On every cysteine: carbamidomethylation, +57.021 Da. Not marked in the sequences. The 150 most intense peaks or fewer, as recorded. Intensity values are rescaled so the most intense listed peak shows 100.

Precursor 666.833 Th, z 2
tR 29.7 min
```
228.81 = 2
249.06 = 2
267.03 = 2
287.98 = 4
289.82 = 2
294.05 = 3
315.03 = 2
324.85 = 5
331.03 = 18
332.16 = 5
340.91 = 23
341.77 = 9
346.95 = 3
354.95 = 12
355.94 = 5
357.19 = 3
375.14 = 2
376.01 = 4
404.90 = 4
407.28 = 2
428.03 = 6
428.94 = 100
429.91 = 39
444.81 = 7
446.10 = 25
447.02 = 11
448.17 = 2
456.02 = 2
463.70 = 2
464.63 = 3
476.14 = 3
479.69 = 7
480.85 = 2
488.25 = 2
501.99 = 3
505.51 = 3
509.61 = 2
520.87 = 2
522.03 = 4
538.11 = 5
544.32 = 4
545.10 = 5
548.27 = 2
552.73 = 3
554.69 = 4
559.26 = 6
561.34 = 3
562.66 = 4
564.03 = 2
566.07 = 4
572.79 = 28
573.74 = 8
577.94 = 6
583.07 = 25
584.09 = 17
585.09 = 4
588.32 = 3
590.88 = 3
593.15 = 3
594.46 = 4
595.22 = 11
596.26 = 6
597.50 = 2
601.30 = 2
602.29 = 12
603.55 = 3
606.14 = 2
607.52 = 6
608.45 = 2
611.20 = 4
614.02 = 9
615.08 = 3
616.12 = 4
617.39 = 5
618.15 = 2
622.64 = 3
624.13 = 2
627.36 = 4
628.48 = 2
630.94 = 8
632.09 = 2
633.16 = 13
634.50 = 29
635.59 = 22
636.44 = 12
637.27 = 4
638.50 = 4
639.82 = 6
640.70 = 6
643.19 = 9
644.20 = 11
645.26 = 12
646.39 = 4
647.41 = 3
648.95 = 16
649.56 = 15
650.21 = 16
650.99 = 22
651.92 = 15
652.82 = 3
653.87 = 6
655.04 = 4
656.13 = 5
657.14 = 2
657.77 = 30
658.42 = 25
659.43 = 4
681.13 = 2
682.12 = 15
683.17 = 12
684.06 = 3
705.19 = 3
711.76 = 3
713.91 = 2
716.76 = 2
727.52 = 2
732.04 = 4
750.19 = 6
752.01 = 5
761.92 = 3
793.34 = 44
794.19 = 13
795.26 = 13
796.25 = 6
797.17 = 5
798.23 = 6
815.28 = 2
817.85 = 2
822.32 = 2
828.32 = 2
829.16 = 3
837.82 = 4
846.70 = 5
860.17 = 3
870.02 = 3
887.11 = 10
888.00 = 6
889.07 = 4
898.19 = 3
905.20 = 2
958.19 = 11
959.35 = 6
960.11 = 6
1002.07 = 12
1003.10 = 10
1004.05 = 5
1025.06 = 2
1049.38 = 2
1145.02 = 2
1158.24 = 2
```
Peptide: TSGEYLVHN(+0.98)GVR, probable, 95%
Mods: deamidation on N9
Theoretical neutral mass: 1331.6470 Da
Cleavages seen: 7 of 11
Measured neutral mass: 1331.651 Da
Order taken from the database: T1-S2, G3-E4, G10-R12
Fragment assignments:
- 331.03: y3
- 446.10: y4
- 583.07: y5
- 682.12: y6
- 795.26: y7
- 958.19: y8
- 572.79: y10^2
- 538.11: b5
- 650.99: b6
- 750.19: b7
- 887.11: b8
- 428.03: y4-H2O
- 428.94: y4-NH3
- 566.07: y5-NH3
- 633.16: b6-H2O
- 346.95: a4
- 657.77: precursor-H2O^2
- 429.91: y4-NH3 isotope
- 796.25: y7 isotope
- 888.00: b8 isotope
- 959.35: y8 isotope

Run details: Digested with trypsin. Fragmentation type: CID. Fragment tolerance: 0.5 m/z.